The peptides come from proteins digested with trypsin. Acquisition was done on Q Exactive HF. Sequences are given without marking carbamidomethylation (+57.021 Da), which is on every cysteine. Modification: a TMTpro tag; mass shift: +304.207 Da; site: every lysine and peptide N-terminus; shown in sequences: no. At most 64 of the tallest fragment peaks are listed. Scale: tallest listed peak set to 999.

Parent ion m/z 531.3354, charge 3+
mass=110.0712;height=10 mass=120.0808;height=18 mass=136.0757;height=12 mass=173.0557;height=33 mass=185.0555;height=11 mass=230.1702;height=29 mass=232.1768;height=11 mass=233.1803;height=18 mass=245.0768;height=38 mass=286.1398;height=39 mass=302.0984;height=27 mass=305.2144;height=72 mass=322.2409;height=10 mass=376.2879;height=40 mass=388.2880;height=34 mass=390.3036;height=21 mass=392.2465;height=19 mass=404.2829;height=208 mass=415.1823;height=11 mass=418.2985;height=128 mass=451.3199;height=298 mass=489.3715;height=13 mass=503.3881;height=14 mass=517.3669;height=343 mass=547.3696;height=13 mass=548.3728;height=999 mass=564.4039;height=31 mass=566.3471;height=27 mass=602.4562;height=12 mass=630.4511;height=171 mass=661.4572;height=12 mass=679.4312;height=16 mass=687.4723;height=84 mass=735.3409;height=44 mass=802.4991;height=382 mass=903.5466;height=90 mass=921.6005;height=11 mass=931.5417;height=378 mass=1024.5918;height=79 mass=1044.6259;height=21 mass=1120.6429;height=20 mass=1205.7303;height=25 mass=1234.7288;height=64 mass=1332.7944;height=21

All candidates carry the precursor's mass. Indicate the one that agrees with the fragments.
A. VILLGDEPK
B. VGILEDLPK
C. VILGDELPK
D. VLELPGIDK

C - VILGDELPK. A count of matched b and y ions gives 6 for A, 8 for B, 10 for C and 5 for D.

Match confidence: almost certain, 99%
Explained peaks: 451.3199 = y(1); 548.3728 = y(2); 661.4572 = y(3); 404.2829 = b(1); 517.3669 = b(2); 630.4511 = b(3); 687.4723 = b(4); 802.4991 = b(5); 931.5417 = b(6); 1044.6259 = b(7); 376.2879 = a(1); 489.3715 = a(2); 602.4562 = a(3); 903.5466 = a(6); 173.0557 = internal-GD; 245.0768 = internal-DE; 286.1398 = internal-LGD; 302.0984 = internal-GDE; 415.1823 = internal-LGDE; 305.2144 = intact tag